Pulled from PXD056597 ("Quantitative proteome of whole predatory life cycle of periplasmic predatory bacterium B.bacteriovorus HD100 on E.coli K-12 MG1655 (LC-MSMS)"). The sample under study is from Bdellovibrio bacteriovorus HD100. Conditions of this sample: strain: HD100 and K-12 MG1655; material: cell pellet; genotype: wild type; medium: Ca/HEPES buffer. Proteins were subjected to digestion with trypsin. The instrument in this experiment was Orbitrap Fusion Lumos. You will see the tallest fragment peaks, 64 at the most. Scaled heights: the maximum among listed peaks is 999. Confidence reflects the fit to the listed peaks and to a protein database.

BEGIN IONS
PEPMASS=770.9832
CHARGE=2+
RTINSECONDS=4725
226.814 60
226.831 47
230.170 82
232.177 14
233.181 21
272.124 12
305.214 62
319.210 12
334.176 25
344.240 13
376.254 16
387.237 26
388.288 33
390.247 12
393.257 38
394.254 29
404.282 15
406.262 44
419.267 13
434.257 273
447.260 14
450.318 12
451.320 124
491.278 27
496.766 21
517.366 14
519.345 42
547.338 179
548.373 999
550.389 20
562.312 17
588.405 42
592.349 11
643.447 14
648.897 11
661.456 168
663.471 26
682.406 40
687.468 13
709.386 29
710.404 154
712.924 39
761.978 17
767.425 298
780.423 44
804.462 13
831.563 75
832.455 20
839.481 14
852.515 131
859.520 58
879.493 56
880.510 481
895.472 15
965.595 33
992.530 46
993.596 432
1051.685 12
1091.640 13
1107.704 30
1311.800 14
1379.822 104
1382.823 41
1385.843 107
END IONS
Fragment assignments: 451.320 -> y1, 548.373 -> y2, 661.456 -> y3, 831.563 -> y5, 1107.704 -> y7, 434.257 -> b1, 547.338 -> b2, 710.404 -> b3, 767.425 -> b4, 880.510 -> b5, 993.596 -> b6, 643.447 -> y3-H2O, 406.262 -> a1, 519.345 -> a2, 682.406 -> a3, 852.515 -> a5, 965.595 -> a6, 761.978 -> parent-H2O(2+), 334.176 -> LYG internal, 447.260 -> LYGI internal, 305.214 -> intact tag
Best match: (tmtpro)-ELYGIIPK(tmtpro) (prob. 99%)
PTMs: a TMTpro tag on the N-terminus and a TMTpro tag on K8
Molecular formula: C61[13C]14H123N11[15N]4O18
Mass error: -0.2 ppm
Intensity explained: 74%
From protein: 3-methylcrotonoyl-CoA carboxylase beta subunit (mccB, Q6MHG5)
Protein positions: 288-295
Species: Bdellovibrio bacteriovorus
Order not fixed by the main ion series: none
Likely also present: (tmtpro)-ADAFAVIVK(tmtpro)/2 at m/z 771.48, with 491.278 -> b2, 550.389 -> y2, 562.312 -> b3, 663.471 -> y3, 709.386 -> b4, 780.423 -> b5, 879.493 -> b6, 1051.685 -> y7, 1091.640 -> b8